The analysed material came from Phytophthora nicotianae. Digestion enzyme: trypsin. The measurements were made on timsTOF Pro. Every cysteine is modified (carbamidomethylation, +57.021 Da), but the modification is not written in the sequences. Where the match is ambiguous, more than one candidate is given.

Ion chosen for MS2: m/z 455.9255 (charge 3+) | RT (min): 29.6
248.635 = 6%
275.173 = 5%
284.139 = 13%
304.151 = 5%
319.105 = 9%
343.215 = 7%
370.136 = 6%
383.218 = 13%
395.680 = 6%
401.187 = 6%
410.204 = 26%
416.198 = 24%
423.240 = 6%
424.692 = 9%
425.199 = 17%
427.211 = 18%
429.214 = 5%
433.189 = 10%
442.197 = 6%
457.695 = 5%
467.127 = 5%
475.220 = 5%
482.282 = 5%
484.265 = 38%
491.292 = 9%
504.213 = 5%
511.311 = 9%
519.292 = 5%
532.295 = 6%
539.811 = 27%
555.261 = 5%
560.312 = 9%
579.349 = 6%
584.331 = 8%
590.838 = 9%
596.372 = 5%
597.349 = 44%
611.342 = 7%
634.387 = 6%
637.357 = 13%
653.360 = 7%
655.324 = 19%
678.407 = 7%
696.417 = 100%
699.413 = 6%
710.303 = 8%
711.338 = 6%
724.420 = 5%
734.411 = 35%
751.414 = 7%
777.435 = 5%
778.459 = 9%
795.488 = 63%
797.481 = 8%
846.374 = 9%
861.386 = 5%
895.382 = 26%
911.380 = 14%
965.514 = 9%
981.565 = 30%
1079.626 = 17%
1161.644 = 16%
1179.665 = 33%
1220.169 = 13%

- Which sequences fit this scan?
  * SVTPWVVLTAHR, very strong, 99%

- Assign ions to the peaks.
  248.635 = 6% unknown
275.173 = 5% unknown
284.139 = 13% int(PW)
304.151 = 5% unknown
319.105 = 9% unknown
343.215 = 7% unknown
370.136 = 6% unknown
383.218 = 13% y3
395.680 = 6% unknown
401.187 = 6% unknown
410.204 = 26% unknown
416.198 = 24% unknown
423.240 = 6% int(LTAH)
424.692 = 9% unknown
425.199 = 17% unknown
427.211 = 18% unknown
429.214 = 5% unknown
433.189 = 10% unknown
442.197 = 6% unknown
457.695 = 5% unknown
467.127 = 5% unknown
475.220 = 5% unknown
482.282 = 5% y8-H2O 2+
484.265 = 38% y4
491.292 = 9% y8 2+
504.213 = 5% unknown
511.311 = 9% unknown
519.292 = 5% unknown
532.295 = 6% unknown
539.811 = 27% y9 2+
555.261 = 5% unknown
560.312 = 9% unknown
579.349 = 6% unknown
584.331 = 8% unknown
590.838 = 9% unknown
596.372 = 5% unknown
597.349 = 44% y5
611.342 = 7% unknown
634.387 = 6% unknown
637.357 = 13% unknown
653.360 = 7% unknown
655.324 = 19% unknown
678.407 = 7% y6-H2O
696.417 = 100% y6
699.413 = 6% unknown
710.303 = 8% unknown
711.338 = 6% unknown
724.420 = 5% unknown
734.411 = 35% unknown
751.414 = 7% b7-H2O
777.435 = 5% unknown
778.459 = 9% y7-NH3
795.488 = 63% y7
797.481 = 8% unknown
846.374 = 9% unknown
861.386 = 5% unknown
895.382 = 26% unknown
911.380 = 14% unknown
965.514 = 9% unknown
981.565 = 30% y8
1079.626 = 17% unknown
1161.644 = 16% y10-H2O
1179.665 = 33% y10
1220.169 = 13% unknown